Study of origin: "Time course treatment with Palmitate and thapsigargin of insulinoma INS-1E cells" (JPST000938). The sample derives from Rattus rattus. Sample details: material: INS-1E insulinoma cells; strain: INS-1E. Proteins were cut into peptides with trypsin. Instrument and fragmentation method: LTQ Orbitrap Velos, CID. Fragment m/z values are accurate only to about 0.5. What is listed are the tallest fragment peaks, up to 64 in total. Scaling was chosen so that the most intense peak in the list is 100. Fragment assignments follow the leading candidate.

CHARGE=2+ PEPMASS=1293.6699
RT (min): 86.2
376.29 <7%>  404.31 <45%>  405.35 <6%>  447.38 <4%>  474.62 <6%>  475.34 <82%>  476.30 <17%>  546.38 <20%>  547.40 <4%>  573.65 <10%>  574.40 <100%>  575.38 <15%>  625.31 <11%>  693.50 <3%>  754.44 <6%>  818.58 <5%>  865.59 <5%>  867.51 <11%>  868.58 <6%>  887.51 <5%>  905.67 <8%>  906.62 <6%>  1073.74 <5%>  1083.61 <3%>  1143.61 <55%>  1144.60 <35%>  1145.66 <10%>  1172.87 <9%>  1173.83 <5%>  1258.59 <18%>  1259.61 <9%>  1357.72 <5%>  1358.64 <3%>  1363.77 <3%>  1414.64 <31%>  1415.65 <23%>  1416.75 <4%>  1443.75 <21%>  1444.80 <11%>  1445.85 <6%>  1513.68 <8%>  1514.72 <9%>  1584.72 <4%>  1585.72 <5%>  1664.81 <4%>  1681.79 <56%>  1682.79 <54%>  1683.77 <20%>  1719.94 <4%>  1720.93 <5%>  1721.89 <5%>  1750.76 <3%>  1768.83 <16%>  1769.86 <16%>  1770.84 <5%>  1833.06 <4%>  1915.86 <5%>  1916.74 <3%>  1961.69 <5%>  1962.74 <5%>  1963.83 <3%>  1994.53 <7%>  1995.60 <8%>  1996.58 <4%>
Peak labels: 376.29 [a1], 404.31 [b1], 405.35 [b1 isotope], 447.38 [a2], 475.34 [b2], 476.30 [b2 isotope], 546.38 [a3], 574.40 [b3], 575.38 [b3 isotope], 625.31 [y5], 754.44 [y6], 818.58 [b5], 867.51 [y7], 868.58 [y7 isotope], 887.51 [b6-H2O], 905.67 [b6], 906.62 [b6 isotope], 1073.74 [b8], 1143.61 [y9], 1144.60 [y9 isotope], 1172.87 [b9], 1173.83 [b9 isotope], 1258.59 [y10], 1259.61 [y10 isotope], 1357.72 [y11], 1358.64 [y11 isotope], 1414.64 [y12], 1415.65 [y12 isotope], 1443.75 [b12], 1444.80 [b12 isotope], 1513.68 [y13], 1514.72 [y13 isotope], 1584.72 [y14], 1664.81 [y15-NH3], 1681.79 [y15], 1682.79 [y15 isotope], 1719.94 [b14], 1720.93 [b14 isotope], 1750.76 [y16-H2O], 1768.83 [y16], 1769.86 [y16 isotope], 1833.06 [b15], 1915.86 [y17], 1916.74 [y17 isotope]
Proposed sequence: (itraq8)-VAVPFSPAVGVDFELESFSER (firm)
Modifications: an iTRAQ 8-plex tag on the N-terminus | Precursor error: -2.6 ppm | Share of listed intensity explained: 87% | Bonds covered: 15 of 20 | Protein match: Carboxypeptidase E (Cpe, P15087) | Position in protein: 435-455 | Measured neutral mass: 2585.325 Da